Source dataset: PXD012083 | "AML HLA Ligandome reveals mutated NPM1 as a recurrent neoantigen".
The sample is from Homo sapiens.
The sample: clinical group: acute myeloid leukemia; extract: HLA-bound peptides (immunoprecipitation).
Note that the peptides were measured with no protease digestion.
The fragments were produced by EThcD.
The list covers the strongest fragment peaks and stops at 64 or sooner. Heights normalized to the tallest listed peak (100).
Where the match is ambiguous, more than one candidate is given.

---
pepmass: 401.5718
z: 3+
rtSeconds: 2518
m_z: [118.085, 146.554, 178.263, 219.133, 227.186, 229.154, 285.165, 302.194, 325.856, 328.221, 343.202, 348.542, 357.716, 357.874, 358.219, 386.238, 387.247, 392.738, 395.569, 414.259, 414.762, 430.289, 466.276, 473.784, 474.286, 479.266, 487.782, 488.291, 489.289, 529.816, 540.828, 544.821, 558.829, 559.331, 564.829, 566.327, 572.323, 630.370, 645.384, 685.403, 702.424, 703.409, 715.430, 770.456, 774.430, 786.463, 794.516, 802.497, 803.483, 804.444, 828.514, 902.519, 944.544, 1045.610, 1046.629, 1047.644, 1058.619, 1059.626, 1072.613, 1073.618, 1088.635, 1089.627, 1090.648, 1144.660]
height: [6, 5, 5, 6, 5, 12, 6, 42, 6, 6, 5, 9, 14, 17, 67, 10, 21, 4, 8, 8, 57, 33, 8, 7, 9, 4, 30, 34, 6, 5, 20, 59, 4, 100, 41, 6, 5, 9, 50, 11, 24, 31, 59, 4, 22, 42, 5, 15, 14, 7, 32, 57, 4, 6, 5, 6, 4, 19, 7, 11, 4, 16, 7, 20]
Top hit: QRKERLYPL
ID confidence: secure
Chemical formula: C54H91N17O14; Monoisotopic mass: 1201.6931 Da; Matched intensity: 57%; Protein match: Large ribosomal subunit protein uL29 (RPL35, P42766); Species: Homo sapiens; Precursor neutral mass: 1201.694 Da
What each peak is:
mz,ion
229.154,y2
489.289,z4
645.384,z5
774.430,z6
902.519,z7
1058.619,z8
529.816,z8++
285.165,b2
487.782,b7++
302.194,c2
430.289,c3
559.331,c4
715.430,c5
358.219,c5++
828.514,c6
414.762,c6++
1088.635,c8
544.821,c8++
1059.626,z8+H
479.266,b7-NH3++
395.569,prec-H2O+++